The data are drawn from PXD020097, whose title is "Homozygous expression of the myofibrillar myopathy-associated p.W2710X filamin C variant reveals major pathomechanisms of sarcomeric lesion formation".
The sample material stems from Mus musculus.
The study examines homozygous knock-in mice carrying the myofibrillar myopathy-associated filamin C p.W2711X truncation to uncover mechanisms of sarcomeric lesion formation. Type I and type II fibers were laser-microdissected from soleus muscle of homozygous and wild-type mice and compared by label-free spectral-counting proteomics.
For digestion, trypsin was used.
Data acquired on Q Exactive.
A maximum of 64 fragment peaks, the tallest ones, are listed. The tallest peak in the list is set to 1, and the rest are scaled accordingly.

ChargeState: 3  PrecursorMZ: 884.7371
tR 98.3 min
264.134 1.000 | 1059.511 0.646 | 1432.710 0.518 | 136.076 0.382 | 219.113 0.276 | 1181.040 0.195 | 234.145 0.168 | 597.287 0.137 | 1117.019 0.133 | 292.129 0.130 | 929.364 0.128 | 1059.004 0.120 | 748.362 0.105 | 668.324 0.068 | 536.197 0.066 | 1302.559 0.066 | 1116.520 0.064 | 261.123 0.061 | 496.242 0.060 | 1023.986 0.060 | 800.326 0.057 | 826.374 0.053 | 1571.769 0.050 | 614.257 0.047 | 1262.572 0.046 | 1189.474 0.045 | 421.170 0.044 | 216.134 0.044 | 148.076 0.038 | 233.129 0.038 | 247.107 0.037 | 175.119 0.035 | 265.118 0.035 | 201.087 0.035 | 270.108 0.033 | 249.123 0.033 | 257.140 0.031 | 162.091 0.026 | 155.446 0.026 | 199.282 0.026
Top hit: [+57.0215]-AYEDAAEEFHPYIPFFATFDSK (confidence 35%)
Matched peaks: a2 264.134, y9 1059.511, y12 1432.710, immonium Y 136.076, FA internal 219.113, y20^2+ 1181.040, y2 234.145, y5 597.287, y19^2+ iso1 1117.019, b2 292.129, y18^2+ 1059.004, y6 668.324, b4 536.197, y19^2+ 1116.520, PY internal 261.123, y4 496.242, y21^2+ 1262.572, b3 421.170, y2-H2O 216.134, PY-CO internal 233.129, AE internal 201.087, TF internal 249.123